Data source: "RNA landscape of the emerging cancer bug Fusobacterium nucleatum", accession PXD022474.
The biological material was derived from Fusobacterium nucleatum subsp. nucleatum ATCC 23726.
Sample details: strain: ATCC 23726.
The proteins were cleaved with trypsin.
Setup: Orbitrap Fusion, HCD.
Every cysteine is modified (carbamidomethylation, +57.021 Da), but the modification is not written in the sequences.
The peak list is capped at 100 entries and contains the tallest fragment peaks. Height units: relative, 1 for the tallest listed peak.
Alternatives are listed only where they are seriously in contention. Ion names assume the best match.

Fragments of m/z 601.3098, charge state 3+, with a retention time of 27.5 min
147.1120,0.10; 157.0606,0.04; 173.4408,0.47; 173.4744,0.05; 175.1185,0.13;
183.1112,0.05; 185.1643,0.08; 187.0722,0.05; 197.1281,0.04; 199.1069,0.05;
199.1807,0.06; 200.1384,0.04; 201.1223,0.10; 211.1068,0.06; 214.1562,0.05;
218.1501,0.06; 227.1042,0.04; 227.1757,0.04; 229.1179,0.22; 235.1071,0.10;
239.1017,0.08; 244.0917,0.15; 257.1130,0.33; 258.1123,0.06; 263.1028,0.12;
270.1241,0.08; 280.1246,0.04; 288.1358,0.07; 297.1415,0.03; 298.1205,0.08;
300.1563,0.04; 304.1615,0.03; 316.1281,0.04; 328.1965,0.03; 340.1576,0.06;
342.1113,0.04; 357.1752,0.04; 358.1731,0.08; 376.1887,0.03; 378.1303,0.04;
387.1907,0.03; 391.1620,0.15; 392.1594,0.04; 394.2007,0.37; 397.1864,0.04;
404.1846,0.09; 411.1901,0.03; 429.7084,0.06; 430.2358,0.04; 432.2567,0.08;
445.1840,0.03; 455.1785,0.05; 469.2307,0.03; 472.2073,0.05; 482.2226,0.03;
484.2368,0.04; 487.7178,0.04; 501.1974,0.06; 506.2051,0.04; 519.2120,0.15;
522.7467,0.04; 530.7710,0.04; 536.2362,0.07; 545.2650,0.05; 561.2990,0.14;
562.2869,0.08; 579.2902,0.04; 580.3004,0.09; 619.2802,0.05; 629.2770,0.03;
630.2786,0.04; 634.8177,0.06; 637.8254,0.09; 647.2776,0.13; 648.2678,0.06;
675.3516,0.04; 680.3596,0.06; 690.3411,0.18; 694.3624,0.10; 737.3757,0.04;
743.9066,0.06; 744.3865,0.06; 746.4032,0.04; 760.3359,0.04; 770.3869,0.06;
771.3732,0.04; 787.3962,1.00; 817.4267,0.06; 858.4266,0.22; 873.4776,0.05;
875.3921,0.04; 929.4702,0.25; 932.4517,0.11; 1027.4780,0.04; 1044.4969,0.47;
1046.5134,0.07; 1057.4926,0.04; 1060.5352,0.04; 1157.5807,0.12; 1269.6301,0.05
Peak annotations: 147.1120 is y1, 218.1501 is y2, 680.3596 is y6, 817.4267 is y7, 932.4517 is y8, 1060.5352 is y9, 530.7710 is y9²⁺, 580.3004 is y10²⁺, 637.8254 is y11²⁺, 694.3624 is y12²⁺, 743.9066 is y13²⁺, 316.1281 is b2, 200.1384 is y2-H2O, 201.1223 is y2-NH3, 298.1205 is b2-H2O, 397.1864 is b3-H2O, 288.1358 is a2
Peptide: EWVIDVKDHEGYLAK
Assignment confidence: 90%
Close rivals: none found
Modified residues: none
Elemental formula: C83H124N20O25
Calculated mass: 1800.9046 Da
Precursor mass error: +1.6 ppm
Matched intensity: 13%
Protein's organism: Fusobacterium nucleatum